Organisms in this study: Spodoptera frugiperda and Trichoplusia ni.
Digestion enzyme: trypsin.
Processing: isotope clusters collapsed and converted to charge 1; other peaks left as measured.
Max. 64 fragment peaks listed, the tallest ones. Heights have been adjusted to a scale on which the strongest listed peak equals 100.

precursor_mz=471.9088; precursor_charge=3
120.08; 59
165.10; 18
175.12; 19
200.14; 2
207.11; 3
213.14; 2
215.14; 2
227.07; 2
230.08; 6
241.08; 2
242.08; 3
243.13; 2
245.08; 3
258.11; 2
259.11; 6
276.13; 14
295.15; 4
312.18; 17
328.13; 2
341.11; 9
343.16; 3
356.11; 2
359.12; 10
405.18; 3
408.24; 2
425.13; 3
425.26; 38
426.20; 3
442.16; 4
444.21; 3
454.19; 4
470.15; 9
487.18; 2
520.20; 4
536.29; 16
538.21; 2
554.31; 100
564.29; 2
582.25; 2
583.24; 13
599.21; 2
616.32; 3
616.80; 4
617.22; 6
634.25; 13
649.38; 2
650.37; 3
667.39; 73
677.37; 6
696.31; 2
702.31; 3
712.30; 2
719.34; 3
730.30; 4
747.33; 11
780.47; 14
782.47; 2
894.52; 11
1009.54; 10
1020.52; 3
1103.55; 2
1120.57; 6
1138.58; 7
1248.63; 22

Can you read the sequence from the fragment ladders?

From precursor m/z 471.9088 and charge 3+, the neutral mass comes to 1412.705 Da.

Stepping through the y ions from the C-terminus, beginning from water plus a proton (19.018):
y1 175.12: +156.10 = R
y2 312.18: +137.06 = H
y3 425.26: +113.08 = L/I
y4 554.31: +129.05 = E
y5 667.39: +113.08 = L/I
y6 780.47: +113.08 = L/I
y7 894.52: +114.05 = N
y8 1009.54: +115.02 = D
y9 1138.58: +129.04 = E
Taking the last y ion from MH+ leaves 275.13 = possibly F + Q, or K + M(+15.99)

In the b series, reading runs from the N-terminus and begins at a proton (1.007):
b2 276.13: +275.12 = possibly F + Q, or K + M(+15.99)
b3 405.18: +129.05 = E
b4 520.20: +115.02 = D
b5 634.25: +114.05 = N
b6 747.33: +113.08 = L/I

Sequence with mass gaps: [275.12]EDNLLELHR. L = Leu or Ile.

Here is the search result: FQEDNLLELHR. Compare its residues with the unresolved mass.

275.12 = FQ (calculated 275.127)
Total: 1412.705 Da calculated, 1412.705 Da from the precursor.

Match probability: 0.99
Peak labels:
ion	m/z
Imm-F	120.08
y1	175.12
y3(2+)	213.14
internal LE-CO	215.14
internal ED-H2O	227.07
internal DN	230.08
internal LE	243.13
internal ED	245.08
internal QE	258.11
b2-NH3	259.11
b2	276.13
y2-NH3	295.15
y2	312.18
internal EDN-H2O	341.11
internal DNL	343.16
internal EDN	359.12
b3	405.18
y3-NH3	408.24
y3	425.26
internal QEDN	487.18
b4	520.20
y4-H2O	536.29
y4	554.31
b5-NH3	617.22
b5	634.25
y5-H2O	649.38
y5	667.39
a6	719.34
b6-NH3	730.30
b6	747.33
y6	780.47
y7	894.52
y8	1009.54
y9-H2O	1120.57
y9	1138.58
y10-H2O	1248.63